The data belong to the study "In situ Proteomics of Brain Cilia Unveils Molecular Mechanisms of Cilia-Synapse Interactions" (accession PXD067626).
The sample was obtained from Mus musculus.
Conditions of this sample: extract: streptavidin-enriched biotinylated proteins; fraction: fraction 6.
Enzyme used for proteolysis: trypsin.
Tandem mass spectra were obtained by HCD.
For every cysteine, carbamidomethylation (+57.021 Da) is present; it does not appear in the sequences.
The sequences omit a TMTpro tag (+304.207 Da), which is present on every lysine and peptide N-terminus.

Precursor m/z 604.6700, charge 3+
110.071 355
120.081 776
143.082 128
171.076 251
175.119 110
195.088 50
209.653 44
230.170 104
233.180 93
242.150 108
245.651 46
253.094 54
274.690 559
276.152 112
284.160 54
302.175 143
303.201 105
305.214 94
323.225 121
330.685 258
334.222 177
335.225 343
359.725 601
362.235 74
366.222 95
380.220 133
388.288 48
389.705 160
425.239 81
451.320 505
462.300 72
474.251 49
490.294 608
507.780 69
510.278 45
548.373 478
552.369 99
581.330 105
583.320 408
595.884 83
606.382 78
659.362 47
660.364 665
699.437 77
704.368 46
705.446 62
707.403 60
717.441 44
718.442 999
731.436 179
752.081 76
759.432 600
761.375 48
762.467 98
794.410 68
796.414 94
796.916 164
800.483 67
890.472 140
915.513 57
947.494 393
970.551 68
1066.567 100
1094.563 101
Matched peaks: 451.320: y1; 548.373: y2; 274.690: y2 2+; 303.201: y3 2+; 718.442: y4; 359.725: y4 2+; 362.235: b1; 490.294: b2; 660.364: b4; 759.432: b5; 890.472: b6; 947.494: b7; 1094.563: b8; 462.300: a2; 731.436: a5; 1066.567: a8; 143.082: P(ox)G-CO internal; 171.076: P(ox)G internal; 120.081: imm F; 305.214: whole tag
Matches:
1. GQP(ox)GVMGFP(ox)GPK, 0.75
2. another sequence or form, 0.25
Measured neutral mass: 1810.988 Da